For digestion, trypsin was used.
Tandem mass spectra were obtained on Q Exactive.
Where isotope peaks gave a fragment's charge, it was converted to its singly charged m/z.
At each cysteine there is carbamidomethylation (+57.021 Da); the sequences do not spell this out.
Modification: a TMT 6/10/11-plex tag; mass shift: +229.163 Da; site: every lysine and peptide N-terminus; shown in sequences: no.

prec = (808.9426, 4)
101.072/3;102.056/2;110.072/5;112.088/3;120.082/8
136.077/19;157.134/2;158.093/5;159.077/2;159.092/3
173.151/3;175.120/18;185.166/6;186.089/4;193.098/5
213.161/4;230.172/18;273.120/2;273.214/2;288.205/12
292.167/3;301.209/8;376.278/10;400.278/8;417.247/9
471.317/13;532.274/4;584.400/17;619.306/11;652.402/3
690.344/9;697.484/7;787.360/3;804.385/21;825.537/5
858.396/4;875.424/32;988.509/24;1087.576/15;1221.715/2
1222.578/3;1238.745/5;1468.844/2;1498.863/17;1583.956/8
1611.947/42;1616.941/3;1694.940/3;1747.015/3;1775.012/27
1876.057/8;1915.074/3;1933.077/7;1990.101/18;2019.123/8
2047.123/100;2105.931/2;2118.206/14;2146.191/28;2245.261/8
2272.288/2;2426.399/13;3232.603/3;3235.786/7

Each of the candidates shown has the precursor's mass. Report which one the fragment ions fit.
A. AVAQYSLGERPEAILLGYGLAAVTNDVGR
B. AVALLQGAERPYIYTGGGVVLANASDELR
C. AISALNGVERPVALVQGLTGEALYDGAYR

Chosen: B (AVALLQGAERPYIYTGGGVVLANASDELR). Matched b and y ions by option: 4 for A, 26 for B and 2 for C.

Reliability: 99%
Ions assigned: immonium Q at 101.072, immonium E at 102.056, immonium R-NH3 at 112.088, immonium Y at 136.077, y_1-NH3 at 158.093, int. TG at 159.077, y_1 at 175.120, int. VL-CO at 185.166, int. QG at 186.089, int. VL at 213.161, cleaved tag at 230.172, int. NAS at 273.120, a_1 at 273.214, y_2 at 288.205, b_1 at 301.209, b_2 at 400.278, y_3 at 417.247, b_3 at 471.317, y_4 at 532.274, b_4 at 584.400, y_5 at 619.306, y_6 at 690.344, b_5 at 697.484, y_7-NH3 at 787.360, y_7 at 804.385, b_6 at 825.537, y_8-NH3 at 858.396, y_8 at 875.424, y_9 at 988.509, y_10 at 1087.576, b_10-NH3 at 1221.715, b_10 at 1238.745, b_12 at 1498.863, a_13 at 1583.956, b_13 at 1611.947, a_14 at 1747.015, b_14 at 1775.012, b_15 at 1876.057, b_16-H2O at 1915.074, b_16 at 1933.077, b_17 at 1990.101, a_18 at 2019.123, b_18 at 2047.123, a_19 at 2118.206, b_19 at 2146.191, b_20 at 2245.261